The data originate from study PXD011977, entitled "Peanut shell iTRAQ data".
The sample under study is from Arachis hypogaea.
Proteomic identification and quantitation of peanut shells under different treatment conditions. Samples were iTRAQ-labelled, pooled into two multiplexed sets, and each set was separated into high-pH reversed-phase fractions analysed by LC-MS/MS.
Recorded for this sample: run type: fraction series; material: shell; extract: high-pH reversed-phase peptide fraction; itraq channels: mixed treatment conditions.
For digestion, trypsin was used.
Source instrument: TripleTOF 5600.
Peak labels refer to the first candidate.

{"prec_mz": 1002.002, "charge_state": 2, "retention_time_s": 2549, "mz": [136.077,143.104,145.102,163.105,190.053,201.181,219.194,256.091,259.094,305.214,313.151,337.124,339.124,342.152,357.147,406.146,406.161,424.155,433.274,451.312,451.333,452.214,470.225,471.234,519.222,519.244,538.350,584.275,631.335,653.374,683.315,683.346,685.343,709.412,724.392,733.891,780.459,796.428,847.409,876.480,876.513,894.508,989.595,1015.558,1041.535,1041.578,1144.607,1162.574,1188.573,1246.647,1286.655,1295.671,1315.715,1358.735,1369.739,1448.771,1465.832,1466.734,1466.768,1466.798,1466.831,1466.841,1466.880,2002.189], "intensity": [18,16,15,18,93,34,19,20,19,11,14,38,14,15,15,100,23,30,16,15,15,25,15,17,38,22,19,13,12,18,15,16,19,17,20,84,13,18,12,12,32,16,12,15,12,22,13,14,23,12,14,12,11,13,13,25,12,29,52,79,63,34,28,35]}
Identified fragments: 190.053 b1; 305.214 cleaved tag; 313.151 internal-PGTG; 337.124 b2; 406.146 b3-18; 424.155 b3; 451.312 y1; 519.222 b4-18; 733.891 y11(2+); 780.459 y4; 876.480 y5-18; 894.508 y5; 1041.578 y6; 1295.671 y9-17; 1369.739 y10; 1448.771 y11-18; 1466.798 y11
Suggested sequence: (+42.01)-M(+15.99)FSIPGTGIFNNSQK(+304.21)
Match confidence: 0.98
Formula: C82[13C]7H139N22[15N]O27S
Theoretical neutral mass: 2002.0137 Da
Matched intensity: 40%
Backbone bonds with an ion: 9 of 14